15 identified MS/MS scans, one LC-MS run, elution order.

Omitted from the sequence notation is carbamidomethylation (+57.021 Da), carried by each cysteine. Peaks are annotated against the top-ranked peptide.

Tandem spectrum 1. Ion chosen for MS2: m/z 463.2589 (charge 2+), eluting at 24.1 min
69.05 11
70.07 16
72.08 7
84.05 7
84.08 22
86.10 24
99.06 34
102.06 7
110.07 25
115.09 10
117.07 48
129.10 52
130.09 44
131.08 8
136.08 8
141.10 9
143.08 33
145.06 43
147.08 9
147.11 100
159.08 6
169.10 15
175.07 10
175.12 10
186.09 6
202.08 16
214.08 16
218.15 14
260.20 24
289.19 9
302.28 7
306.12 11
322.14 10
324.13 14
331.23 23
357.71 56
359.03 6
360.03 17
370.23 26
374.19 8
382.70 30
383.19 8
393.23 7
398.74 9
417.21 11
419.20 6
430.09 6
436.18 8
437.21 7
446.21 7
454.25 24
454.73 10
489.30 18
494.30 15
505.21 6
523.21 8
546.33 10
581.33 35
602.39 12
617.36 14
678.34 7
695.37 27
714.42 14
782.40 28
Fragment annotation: y1 147.11; y2 218.15; y3 289.19; y5 489.30; y6 602.39; y7++ 370.23; y8++ 398.74; b3 324.13; b4 437.21; y1-H2O 129.10; y1-NH3 130.09; b3-H2O 306.12; b4-H2O 419.20; a1 102.06; a2 159.08; p-H2O++ 454.25; imm(E-H2O) 84.05; imm(K-NH3) 84.08; imm(L/I) 86.10; imm(H) 110.07
Best hit: EGHLSIAAK
P(correct): 99%
Modifications: none
Molecular formula: C40H68N12O13
Mass error: +0.4 ppm
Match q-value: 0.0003
Protein: Uncharacterized protein (Esi_0008_0242, D7G778)
Organism: Ectocarpus siliculosus
Probable second peptide in the scan: GSSNSYAIK, charge 2, m/z 463.73; its peaks: b2 145.06; y2 260.20; y3 331.23; y4 494.30; y5 581.33; y6 695.37; y7 782.40

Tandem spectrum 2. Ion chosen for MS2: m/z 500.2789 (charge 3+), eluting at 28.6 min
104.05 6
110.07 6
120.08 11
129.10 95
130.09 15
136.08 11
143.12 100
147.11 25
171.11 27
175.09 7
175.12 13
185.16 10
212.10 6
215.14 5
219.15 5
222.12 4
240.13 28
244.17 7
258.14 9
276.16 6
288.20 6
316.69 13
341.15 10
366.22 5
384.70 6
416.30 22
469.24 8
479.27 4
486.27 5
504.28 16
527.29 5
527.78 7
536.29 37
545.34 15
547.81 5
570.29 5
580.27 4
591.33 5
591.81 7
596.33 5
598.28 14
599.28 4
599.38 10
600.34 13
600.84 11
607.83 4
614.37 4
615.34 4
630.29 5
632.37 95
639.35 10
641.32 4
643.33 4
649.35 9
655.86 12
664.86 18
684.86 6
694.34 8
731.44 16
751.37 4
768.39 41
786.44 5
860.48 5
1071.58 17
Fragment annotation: y1 147.11; y3 416.30; y4 545.34; y5 632.37; y5++ 316.69; y6 731.44; y6++ 366.22; y7 860.48; y9 1071.58; y9++ 536.29; y10++ 600.34; y11++ 664.86; b2 171.11; b6 639.35; b7 768.39; b7++ 384.70; y1-H2O 129.10; y1-NH3 130.09; y5-NH3 615.34; y9-H2O++ 527.29; y9-NH3++ 527.78; y10-H2O++ 591.33; y11-H2O++ 655.86; b7-NH3 751.37; b9-NH3++ 469.24; a2 143.12; PN internal 212.10; EK-H2O internal 240.13; EK internal 258.14; PNE internal 341.15
Best hit: GLEKPNEVSELRK
P(correct): 99%
Modifications: none
Molecular formula: C64H111N19O22
Mass error: -0.2 ppm
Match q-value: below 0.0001
Protein: proteasome endopeptidase complex (Esi_0232_0007, D7FSE0)
Organism: Ectocarpus siliculosus

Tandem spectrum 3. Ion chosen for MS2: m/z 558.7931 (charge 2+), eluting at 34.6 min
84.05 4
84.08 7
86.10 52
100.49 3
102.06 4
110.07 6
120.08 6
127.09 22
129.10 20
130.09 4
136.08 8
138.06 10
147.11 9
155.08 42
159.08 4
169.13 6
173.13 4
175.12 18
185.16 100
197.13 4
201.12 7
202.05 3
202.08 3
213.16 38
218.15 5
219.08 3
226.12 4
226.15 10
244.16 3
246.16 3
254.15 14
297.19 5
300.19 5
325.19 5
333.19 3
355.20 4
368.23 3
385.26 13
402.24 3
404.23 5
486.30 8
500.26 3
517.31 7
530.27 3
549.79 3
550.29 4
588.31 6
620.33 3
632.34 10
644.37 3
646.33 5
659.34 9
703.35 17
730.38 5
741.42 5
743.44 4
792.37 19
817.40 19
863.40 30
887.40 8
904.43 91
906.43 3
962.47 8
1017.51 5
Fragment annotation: y1 175.12; y3 385.26; y4 486.30; y5 646.33; y6 703.35; y7 817.40; y8 904.43; y9 1017.51; b2 213.16; b3 300.19; y3-NH3 368.23; y8-NH3 887.40; y9-H2O++ 500.26; a2 185.16; p-H2O++ 549.79; p-NH3++ 550.29; LS-CO internal 173.13; LS internal 201.12; SN internal 202.08; imm(L/I) 86.10
Best hit: VLSNGCTPLR
P(correct): 99%
Modifications: only the fixed ones
Molecular formula: C46H81N15O15S
Mass error: -3.7 ppm
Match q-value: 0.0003
Protein: Uncharacterized protein (Esi_0017_0120, D7FML9)
Organism: Ectocarpus siliculosus
Probable second peptide in the scan: GPVACDIAASR, charge 2, m/z 558.78; its peaks: b2 155.08; b3 254.15; b4 325.19; y3 333.19; y4 404.23; y6 632.34; y7 792.37; y8 863.40; y9 962.47

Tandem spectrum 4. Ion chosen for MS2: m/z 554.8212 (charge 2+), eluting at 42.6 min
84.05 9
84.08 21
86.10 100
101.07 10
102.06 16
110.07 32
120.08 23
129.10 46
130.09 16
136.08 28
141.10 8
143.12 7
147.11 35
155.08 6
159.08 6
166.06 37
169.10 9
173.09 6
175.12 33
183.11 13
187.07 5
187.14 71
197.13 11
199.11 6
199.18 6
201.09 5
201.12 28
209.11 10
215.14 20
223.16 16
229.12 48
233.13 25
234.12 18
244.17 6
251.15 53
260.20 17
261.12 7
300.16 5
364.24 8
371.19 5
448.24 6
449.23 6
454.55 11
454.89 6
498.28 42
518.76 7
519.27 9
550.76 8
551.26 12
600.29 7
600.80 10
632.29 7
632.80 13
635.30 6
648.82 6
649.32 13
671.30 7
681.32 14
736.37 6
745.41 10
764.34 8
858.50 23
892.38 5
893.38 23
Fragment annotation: y1 147.11; y2 260.20; y6 745.41; y7 858.50; y8++ 498.28; b2 251.15; b3 364.24; y1-H2O 129.10; y1-NH3 130.09; a2 223.16; imm(E-H2O) 84.05; imm(K-NH3) 84.08; imm(L/I) 86.10; imm(Q) 101.07; imm(E) 102.06; imm(H) 110.07
Best hit: IHLEQVELK
P(correct): 99%
Modifications: none
Molecular formula: C50H85N13O15
Mass error: -0.9 ppm
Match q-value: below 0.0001
Protein: Ribosomal protein L3 (Esi_0110_0046, D7FHR5)
Organism: Ectocarpus siliculosus

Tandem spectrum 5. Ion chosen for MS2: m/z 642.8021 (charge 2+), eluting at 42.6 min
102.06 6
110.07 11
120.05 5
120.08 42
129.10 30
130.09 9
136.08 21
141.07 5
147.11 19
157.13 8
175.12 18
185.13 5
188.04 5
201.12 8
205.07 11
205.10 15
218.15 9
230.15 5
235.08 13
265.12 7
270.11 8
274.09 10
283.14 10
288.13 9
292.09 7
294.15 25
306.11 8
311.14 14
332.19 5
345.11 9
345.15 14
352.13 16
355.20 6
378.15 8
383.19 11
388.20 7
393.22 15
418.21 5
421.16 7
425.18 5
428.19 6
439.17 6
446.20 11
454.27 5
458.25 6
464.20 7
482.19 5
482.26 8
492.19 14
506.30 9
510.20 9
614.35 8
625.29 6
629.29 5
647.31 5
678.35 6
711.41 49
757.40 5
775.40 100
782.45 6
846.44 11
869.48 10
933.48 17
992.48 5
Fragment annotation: y1 147.11; y2 294.15; y3 393.22; y4 506.30; y6 678.35; y7 775.40; y7++ 388.20; y8 846.44; y9 933.48; b2 205.10; b3 352.13; b4 439.17; b5 510.20; y1-H2O 129.10; y1-NH3 130.09; y2-CH4SO 230.15; y6-CH4SO 614.35; y7-CH4SO 711.41; y8-CH4SO 782.45; y9-CH4SO 869.48; b3-CH4SO 288.13; b4-H2O 421.16; b5-CH4SO 446.20; b5-H2O 492.19; GM(+15.99) internal 205.07; M(+15.99)S internal 235.08; PGD internal 270.11; PGDI internal 383.19; imm(F) 120.08
Best hit: FGM(+15.99)SAPGDIVM(+15.99)K
P(correct): 99%
Modifications: oxidation on M3 and oxidation on M11
Molecular formula: C55H89N13O18S2
Mass error: +0.5 ppm
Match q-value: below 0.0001
Protein: transketolase (Esi_0002_0327, D7FQF5)
Organism: Ectocarpus siliculosus

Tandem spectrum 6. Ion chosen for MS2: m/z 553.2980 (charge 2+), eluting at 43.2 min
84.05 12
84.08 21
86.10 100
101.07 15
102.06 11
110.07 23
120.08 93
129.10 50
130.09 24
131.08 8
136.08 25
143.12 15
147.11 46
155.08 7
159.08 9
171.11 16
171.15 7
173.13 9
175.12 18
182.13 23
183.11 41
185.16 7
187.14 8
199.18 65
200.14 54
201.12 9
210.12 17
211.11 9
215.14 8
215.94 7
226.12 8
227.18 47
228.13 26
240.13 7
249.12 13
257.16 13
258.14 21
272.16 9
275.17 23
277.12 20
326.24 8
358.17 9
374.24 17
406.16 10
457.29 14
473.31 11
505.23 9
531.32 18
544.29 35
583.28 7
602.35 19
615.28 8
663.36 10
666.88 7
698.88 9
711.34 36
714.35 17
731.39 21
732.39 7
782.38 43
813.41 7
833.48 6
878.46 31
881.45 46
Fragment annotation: y1 147.11; y2 275.17; y3 374.24; y4 473.31; y5 602.35; y6 731.39; y7 878.46; b2 228.13; y1-H2O 129.10; y1-NH3 130.09; y2-H2O 257.16; y2-NH3 258.14; b2-H2O 210.12; b2-NH3 211.11; b5-H2O 615.28; b6-H2O 714.35; b7-H2O 813.41; a1 101.07; a2 200.14; p-H2O++ 544.29; FEE internal 406.16; VFEE internal 505.23; imm(E-H2O) 84.05; imm(K-NH3) 84.08; imm(E) 102.06; imm(F) 120.08
Best hit: QVFEEVVQK
P(correct): 99%
Modifications: none
Molecular formula: C50H80N12O16
Mass error: -0.1 ppm
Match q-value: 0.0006
Protein: Rab18, RAB family GTPase (Rab18, D7G245)
Organism: Ectocarpus siliculosus

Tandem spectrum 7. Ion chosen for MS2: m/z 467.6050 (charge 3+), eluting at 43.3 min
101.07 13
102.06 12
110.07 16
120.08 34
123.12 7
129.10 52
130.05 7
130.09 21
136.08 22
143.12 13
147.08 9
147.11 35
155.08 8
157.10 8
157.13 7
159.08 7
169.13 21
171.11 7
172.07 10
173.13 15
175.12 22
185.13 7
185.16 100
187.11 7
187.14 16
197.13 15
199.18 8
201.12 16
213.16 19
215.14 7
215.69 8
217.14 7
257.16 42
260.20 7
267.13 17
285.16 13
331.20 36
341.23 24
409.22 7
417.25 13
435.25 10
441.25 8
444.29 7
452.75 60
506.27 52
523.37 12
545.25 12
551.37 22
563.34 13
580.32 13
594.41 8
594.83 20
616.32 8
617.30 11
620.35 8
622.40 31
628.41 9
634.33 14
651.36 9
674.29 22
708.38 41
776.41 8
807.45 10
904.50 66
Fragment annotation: y1 147.11; y4 417.25; y5 580.32; y6 651.36; y7 708.38; y8 807.45; y9 904.50; y9++ 452.75; y13++ 594.83; b2 213.16; y1-H2O 129.10; y1-NH3 130.09; y6-NH3 634.33; a2 185.16; GGG internal 172.07; IGGG internal 285.16; imm(Y) 136.08
Best hit: VIGGGLPVGAYGGRK
P(correct): 99%
Modifications: none
Molecular formula: C63H105N19O17
Mass error: -0.3 ppm
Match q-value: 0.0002
Protein: glutamate-1-semialdehyde 2,1-aminomutase (GSA, D7G5Q0)
Organism: Ectocarpus siliculosus

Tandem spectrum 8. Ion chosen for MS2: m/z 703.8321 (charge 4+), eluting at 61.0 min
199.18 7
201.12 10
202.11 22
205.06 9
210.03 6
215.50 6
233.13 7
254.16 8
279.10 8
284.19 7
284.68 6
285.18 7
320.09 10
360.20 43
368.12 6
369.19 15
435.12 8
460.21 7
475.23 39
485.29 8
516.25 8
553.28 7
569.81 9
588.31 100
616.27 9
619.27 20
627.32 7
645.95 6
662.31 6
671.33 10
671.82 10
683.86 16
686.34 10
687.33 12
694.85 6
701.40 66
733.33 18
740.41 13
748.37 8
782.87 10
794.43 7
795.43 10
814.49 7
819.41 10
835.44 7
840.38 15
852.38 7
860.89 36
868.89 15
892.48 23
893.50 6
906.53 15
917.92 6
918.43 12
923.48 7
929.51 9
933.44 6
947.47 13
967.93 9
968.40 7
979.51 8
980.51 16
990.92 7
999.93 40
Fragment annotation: y3 360.20; y4 475.23; y5 588.31; y6 701.40; y8 929.51; b2 279.10; b5 616.27; b13++ 733.33; b14++ 782.87; b15++ 840.38; b16++ 868.89; b18++ 999.93; b18-H2O++ 990.92; TV internal 201.12; GM(+15.99) internal 205.06; DGM(+15.99) internal 320.09; DGM(+15.99)D internal 435.12
Best hit: YDTVHGKYDGTVEVDGM(+15.99)DLILDGQR
P(correct): 99%
Modifications: oxidation on M17
Molecular formula: C120H186N32O44S
Mass error: -1.0 ppm
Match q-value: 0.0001
Protein: Glyceraldehyde-3-phosphate dehydrogenase (GAP, D7FSU9)
Organism: Ectocarpus siliculosus

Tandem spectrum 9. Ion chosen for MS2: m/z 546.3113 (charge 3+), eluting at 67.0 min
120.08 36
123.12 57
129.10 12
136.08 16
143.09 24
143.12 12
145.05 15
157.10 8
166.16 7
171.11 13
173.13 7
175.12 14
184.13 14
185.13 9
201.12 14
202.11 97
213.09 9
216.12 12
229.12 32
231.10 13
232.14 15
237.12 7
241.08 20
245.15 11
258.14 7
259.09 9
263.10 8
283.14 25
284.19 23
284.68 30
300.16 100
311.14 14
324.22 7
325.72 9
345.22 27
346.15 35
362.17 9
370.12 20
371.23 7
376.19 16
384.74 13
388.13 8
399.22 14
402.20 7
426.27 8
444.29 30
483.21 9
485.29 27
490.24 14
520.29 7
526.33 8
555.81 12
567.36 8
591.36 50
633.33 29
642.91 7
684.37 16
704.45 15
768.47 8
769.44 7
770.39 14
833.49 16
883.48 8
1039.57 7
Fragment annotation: y1 175.12; y5 633.33; y6 770.39; y7 883.48; y9 1039.57; y9++ 520.29; y10++ 555.81; y13++ 684.37; b2 157.10; a2 129.10; imm(Y) 136.08
Best hit: VGLGSLAGVIHPYPTR
P(correct): 90%
Modifications: none
Molecular formula: C75H121N21O20
Mass error: +1.5 ppm
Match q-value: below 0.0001
Protein: Mercuric reductase A (Esi_0098_0083, D7G9I3)
Organism: Ectocarpus siliculosus
Probable second peptide in the scan: EEELFVLGR, charge 2, m/z 546.29; its peaks: y2 232.14; b2 259.09; y3 345.22; b3 388.13; y4 444.29; y5 591.36; y6 704.45; y7 833.49

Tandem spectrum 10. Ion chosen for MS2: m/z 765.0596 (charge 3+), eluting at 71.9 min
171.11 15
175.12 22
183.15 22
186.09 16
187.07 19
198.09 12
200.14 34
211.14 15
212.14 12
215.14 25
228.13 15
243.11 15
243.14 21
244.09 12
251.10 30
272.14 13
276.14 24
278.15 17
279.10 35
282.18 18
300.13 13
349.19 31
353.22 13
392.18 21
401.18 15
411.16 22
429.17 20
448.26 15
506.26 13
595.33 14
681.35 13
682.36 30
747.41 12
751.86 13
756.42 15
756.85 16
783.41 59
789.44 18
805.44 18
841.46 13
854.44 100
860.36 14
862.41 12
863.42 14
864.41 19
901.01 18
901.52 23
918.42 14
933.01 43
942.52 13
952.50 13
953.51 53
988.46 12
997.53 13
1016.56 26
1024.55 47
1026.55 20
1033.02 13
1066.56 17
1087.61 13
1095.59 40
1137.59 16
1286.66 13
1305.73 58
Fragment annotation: y2 278.15; y3 349.19; y4 448.26; y5 595.33; y6 682.36; y7 783.41; y8 854.44; y9 953.51; y10 1024.55; y11 1095.59; y13 1305.73; y19++ 933.01; y20++ 997.53; b3 186.09; b4 243.11; b6 429.17; b11 860.36; b12 988.46; y19-CH4SO++ 901.01; b6-H2O 411.16; a6 401.18; GL internal 171.11; PL-CO internal 183.15; GE internal 187.07; PL internal 211.14; GGL internal 228.13; GGE internal 244.09; M(+15.99)K internal 276.14; PLA internal 282.18; PLAA internal 353.22
Best hit: AGGGGEGGGLM(+15.99)KPLAAVATSFVAMK
P(correct): 99%
Modifications: oxidation on M11
Molecular formula: C99H165N27O31S2
Mass error: -1.6 ppm
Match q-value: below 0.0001
Protein: EF-hand domain-containing protein (Esi_0060_0090, D8LQT7)
Organism: Ectocarpus siliculosus

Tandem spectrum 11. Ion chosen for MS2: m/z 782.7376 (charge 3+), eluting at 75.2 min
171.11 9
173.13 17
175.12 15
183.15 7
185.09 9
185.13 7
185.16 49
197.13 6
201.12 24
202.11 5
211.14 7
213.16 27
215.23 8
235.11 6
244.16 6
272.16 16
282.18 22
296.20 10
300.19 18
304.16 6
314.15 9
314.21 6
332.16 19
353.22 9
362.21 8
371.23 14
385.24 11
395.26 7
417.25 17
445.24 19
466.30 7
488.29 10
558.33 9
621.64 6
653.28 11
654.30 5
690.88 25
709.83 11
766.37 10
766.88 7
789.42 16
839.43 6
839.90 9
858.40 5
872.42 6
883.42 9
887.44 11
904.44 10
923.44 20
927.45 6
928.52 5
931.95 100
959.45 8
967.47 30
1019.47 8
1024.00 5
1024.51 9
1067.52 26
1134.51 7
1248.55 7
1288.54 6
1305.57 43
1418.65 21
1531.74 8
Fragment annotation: y3 362.21; y7 789.42; y8 904.44; y9 1019.47; y10 1134.51; y11 1248.55; y12 1305.57; y12++ 653.28; y13 1418.65; y13++ 709.83; y14 1531.74; y14++ 766.37; y15++ 839.90; y16++ 883.42; y17++ 931.95; y18++ 967.47; y19++ 1024.00; y20++ 1067.52; b2 213.16; b3 300.19; y12-NH3 1288.54; y17-NH3++ 923.44; b3-H2O 282.18; b4-H2O 395.26; b5-H2O 466.30; a2 185.16; LG internal 171.11; LS-CO internal 173.13; PS internal 185.09; LA internal 185.13; LS internal 201.12; SF internal 235.11; SLA internal 272.16; LSL-H2O internal 296.20; LSL internal 314.21; PSF internal 332.16; PSFL internal 445.24; y19++ isotope 1024.51
Best hit: VLSLAPSFLLGNDDDARAESQK
P(correct): 99%
Modifications: none
Molecular formula: C101H164N28O36
Mass error: +2.0 ppm
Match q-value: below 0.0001
Protein: Monooxygenase, FAD-binding (Esi_0037_0080, D8LLN1)
Organism: Ectocarpus siliculosus

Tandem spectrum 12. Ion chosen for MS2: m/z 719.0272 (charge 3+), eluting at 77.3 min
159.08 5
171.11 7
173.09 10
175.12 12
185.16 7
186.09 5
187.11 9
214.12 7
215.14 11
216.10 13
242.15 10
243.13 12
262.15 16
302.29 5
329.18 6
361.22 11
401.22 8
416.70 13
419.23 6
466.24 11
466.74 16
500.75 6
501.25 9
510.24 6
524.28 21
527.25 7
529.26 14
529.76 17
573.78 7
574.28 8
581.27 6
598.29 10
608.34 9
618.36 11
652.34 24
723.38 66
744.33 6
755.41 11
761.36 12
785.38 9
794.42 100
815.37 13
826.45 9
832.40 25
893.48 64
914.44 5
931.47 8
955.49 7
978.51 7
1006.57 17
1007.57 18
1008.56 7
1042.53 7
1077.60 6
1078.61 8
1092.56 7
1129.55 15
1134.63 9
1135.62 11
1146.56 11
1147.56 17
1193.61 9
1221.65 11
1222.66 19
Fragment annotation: y5 608.34; y6 755.41; y7 826.45; y8 955.49; y9 1042.53; y10 1129.55; b2 159.08; b3 216.10; b8 785.38
Best hit: SAGQQLAELQSSEAFSQFVK
P(correct): 90%
Modifications: none
Molecular formula: C94H147N25O33
Mass error: +0.2 ppm
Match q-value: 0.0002
Protein: Uncharacterized protein (Esi_0177_0024, D7FN86)
Organism: Ectocarpus siliculosus
Probable second peptide in the scan: VNQNAAYAVSGALVAAQYVSR, charge 3, m/z 718.04; its peaks: y1 175.12; b2 214.12; y2 262.15; y3 361.22; y4 524.28; y5 652.34; y6 723.38; b7 761.36; y7 794.42; b8 832.40; y8 893.48; b9 931.47; y9 1006.57; y10 1077.60; y11 1134.63; b12 1146.56

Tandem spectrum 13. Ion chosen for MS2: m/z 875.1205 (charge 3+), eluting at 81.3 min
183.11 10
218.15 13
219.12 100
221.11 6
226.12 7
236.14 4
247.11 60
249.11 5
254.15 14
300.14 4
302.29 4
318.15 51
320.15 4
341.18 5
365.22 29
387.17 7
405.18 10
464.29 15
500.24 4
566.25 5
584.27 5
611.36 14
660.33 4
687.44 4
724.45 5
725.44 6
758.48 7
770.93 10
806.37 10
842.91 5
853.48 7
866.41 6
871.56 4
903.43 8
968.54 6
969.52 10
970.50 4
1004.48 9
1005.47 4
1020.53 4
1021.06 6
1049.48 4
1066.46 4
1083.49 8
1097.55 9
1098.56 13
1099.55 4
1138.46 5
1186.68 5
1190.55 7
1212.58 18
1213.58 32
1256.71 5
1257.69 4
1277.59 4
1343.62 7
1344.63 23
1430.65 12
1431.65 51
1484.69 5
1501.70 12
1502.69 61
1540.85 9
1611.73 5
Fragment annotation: y2 218.15; y6 687.44; y7 758.48; y8 871.56; y11 1186.68; y12 1257.69; y15 1540.85; y15++ 770.93; y19++ 1020.53; b7 584.27; b11 1083.49; b7-H2O 566.25; b11-NH3 1066.46
Best hit: AGDGPSVLEEQPVSADEAIALIDKAK
P(correct): 90%
Modifications: none
Molecular formula: C113H187N29O42
Mass error: +0.3 ppm
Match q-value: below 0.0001
Protein: Uncharacterized protein (Esi_0231_0015, D7FSC2)
Organism: Ectocarpus siliculosus
Probable second peptide in the scan: M(+15.99)VASMDEDELFVFAK, charge 2, m/z 874.40; its peaks: b2 247.11; b3 318.15; y3 365.22; b4 405.18; y4 464.29; y5 611.36; y7 853.48; y9 1097.55; y10 1212.58; y11 1343.62; y12 1430.65

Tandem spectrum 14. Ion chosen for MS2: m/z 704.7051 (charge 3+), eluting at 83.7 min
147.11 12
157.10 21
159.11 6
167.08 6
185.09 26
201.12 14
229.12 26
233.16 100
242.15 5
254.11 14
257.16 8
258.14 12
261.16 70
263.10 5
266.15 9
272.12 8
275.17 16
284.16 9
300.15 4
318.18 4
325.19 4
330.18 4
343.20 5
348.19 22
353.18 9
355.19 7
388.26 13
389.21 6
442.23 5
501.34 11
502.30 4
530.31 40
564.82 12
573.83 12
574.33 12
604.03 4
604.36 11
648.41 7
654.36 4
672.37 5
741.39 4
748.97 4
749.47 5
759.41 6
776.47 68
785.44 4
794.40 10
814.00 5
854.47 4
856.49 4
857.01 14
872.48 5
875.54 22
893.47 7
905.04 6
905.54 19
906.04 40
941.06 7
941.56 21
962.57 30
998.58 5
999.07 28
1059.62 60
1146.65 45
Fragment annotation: y1 147.11; y2 275.17; y4++ 261.16; y7 794.40; y8 893.47; b3 242.15; y2-H2O 257.16; y2-NH3 258.14
Best hit: AVANATSASFISVVGSEFVQK
P(correct): 90%
Modifications: none
Molecular formula: C94H150N24O31
Mass error: +1.7 ppm
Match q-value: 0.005
Protein: AAA+ ATPase domain-containing protein (Esi_0079_0040, D7G6R8)
Organism: Ectocarpus siliculosus
Probable second peptide in the scan: FLSPSVAGFLLQK, charge 2, m/z 703.91; its peaks: b3 348.19; y3 388.26; y4 501.34; y5 648.41; b8 759.41; y7 776.47; y8 875.54; y9 962.57; y10 1059.62; y11 1146.65

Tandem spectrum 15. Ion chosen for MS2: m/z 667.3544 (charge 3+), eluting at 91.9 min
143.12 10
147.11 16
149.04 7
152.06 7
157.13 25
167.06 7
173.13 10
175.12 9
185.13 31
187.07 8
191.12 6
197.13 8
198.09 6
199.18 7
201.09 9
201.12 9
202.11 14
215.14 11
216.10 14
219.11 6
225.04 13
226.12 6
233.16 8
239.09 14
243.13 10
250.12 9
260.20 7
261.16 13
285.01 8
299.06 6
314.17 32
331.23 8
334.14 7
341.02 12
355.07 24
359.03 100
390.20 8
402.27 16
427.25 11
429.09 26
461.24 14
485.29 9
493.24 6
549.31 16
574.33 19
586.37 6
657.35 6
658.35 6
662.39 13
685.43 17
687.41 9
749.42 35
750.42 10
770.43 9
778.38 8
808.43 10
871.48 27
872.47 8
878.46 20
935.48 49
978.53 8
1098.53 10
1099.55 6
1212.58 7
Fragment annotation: y1 147.11; y2 260.20; y3 331.23; y4 402.27; y5 549.31; y6 662.39; y7 749.42; y8 878.46; y9 935.48; y10 1098.53; y11 1212.58; b2 185.13; b3 314.17; b4 427.25; b5 574.33; b6 687.41; y7-CH4SO 685.43; y9-CH4SO 871.48; a2 157.13; ELF internal 390.20; AELF internal 461.24
Best hit: IAELFLTNYGESLM(+15.99)AALK
P(correct): 99%
Modifications: oxidation on M14
Molecular formula: C91H146N20O28S
Mass error: +3.9 ppm
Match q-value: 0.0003
Protein: Annexin (Esi_0133_0048, D7FJE4)
Organism: Ectocarpus siliculosus

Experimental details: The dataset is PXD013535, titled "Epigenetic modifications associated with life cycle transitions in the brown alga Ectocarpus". Biological source: Ectocarpus siliculosus. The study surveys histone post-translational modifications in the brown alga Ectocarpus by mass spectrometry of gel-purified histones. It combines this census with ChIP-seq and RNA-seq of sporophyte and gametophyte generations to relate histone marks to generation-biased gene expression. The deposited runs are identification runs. Experimental condition: strain: Ec32; material: histones from isolated nuclei; extract: acid-extracted histones, SDS-PAGE gel band, protease digest. Digestion was done with trypsin. The measurements used Q Exactive HF-X as the mass spectrometer and HCD for fragmentation.